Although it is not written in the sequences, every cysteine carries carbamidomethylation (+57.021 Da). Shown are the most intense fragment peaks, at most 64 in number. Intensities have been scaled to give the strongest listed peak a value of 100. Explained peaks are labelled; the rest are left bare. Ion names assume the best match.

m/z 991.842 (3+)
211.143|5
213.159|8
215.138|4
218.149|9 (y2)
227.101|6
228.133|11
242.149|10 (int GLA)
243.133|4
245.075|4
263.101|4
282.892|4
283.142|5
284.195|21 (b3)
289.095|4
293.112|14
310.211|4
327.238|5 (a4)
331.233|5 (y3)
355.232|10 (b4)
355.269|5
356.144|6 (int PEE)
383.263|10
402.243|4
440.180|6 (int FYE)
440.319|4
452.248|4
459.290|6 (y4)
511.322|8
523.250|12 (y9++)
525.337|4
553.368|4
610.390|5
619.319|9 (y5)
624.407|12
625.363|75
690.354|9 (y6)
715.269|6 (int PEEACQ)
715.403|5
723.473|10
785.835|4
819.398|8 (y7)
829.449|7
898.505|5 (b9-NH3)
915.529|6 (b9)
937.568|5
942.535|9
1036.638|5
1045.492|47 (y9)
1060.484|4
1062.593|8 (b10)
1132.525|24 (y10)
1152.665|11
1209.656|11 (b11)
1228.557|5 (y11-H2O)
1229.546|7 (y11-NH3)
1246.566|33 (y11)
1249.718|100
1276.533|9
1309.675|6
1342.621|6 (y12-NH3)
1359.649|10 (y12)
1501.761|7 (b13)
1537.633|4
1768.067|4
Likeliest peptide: LGLALNFSVFFYEILNSPEEACQLAK
Match confidence: 99%
Next best: -
Formula: C138H209N31O40S | Calculated monoisotopic mass: 2972.4994 Da | Intensity explained: 43% | Cleavages seen: 16 of 25 | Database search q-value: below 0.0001 | From protein: Tyrosine 3-monooxygenase/tryptophan 5-monooxygenase activation protein, beta polypeptide like (LOC115567184, A0A671V5M6) | Protein positions: 172-197 | Observed mass: 2972.504 Da | Order not shown by the fragments: L1-L3, L5-V9, Y12-E13, P18-E19, A25-K26
Probably mixed in: IVAVIGAVVDVQFDEGLPPILNALEVAGR, 3+, precursor 992.23. Ions: b2 213.159, b4 383.263, y4 402.243, b6 553.368, b7 624.407, y7 715.403, b8 723.473, y8 829.449, b10 937.568, y9 942.535, b11 1036.638, y11 1152.665, y12 1249.718

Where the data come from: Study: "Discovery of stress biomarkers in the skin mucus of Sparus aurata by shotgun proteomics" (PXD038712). The sample was taken from Sparus aurata. Protein cleavage by trypsin. Instrument: Q Exactive.